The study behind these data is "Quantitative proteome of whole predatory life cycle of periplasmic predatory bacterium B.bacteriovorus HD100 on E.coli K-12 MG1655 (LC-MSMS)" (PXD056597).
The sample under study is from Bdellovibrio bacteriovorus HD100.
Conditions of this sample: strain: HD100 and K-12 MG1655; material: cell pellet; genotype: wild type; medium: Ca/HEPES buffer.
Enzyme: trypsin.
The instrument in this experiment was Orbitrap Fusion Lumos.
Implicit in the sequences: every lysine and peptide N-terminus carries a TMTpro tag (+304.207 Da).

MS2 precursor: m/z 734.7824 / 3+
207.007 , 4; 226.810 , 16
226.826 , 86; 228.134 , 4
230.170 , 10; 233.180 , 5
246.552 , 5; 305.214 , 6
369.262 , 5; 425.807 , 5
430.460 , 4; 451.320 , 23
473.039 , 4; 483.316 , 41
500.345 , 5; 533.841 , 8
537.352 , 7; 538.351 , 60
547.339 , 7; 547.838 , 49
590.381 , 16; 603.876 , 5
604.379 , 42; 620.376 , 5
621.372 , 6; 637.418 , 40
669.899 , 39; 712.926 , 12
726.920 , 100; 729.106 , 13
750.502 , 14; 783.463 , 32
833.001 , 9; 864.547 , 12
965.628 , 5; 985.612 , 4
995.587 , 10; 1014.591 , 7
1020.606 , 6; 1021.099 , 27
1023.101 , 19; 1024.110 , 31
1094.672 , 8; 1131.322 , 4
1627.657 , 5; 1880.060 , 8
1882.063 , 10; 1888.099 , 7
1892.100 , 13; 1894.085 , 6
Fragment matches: 726.920 (b7++), 538.351 (y2), 547.838 (b4++), 604.379 (b5++), 483.316 (b3++), 637.418 (y3), 669.899 (b6++), 783.463 (b8++), 451.320 (y1), 750.502 (y4), 729.106 (precursor-NH3+++), 864.547 (y5), 995.587 (y6), 833.001 (b9++), 1094.672 (b4), 305.214 (tag ion), 965.628 (b3), 369.262 (b1++), 425.807 (b2++), 228.134 (internal NL)
Leading candidate: KIDEIMNLVSK - 0.99
PTMs: only the fixed ones | Chemical formula: C80[13C]21H175N17[15N]6O27S | Precursor mass error: -1.0 ppm | Cleavages seen: 10 of 10 | Species: Bdellovibrio bacteriovorus | Neutral mass: 2201.325 Da | Residues the ladder does not order: none